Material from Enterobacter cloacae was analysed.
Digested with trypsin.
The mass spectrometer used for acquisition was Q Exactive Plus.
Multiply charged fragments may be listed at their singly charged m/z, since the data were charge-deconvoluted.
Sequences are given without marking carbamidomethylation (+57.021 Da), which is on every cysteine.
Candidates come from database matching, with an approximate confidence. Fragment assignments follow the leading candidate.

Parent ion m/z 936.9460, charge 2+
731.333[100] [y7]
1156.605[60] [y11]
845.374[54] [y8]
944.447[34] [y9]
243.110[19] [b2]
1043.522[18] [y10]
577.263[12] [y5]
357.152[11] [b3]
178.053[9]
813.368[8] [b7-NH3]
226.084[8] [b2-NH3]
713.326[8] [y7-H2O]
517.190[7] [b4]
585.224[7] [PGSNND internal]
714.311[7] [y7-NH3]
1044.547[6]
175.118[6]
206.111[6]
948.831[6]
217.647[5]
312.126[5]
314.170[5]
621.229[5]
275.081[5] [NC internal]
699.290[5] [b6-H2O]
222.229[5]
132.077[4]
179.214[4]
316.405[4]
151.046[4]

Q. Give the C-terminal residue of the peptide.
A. Lysine [K].

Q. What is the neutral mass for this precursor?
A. It comes to 1871.877 Da, via (m/z − 1.00728) × 2.

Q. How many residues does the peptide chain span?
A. Length: 17 residues.

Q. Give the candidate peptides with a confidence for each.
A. NQNCTVLVVNPGSNNDK
Confidence: very high

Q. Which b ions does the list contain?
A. b2, b3 and b4.

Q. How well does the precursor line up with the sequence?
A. Error in ppm: -1.1 (calculated m/z 936.9471).

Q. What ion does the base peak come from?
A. m/z: 731.333 | Ion: y7 | Description: the last 7 residues (PGSNNDK), charge 1+

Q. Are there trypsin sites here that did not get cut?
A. It has none.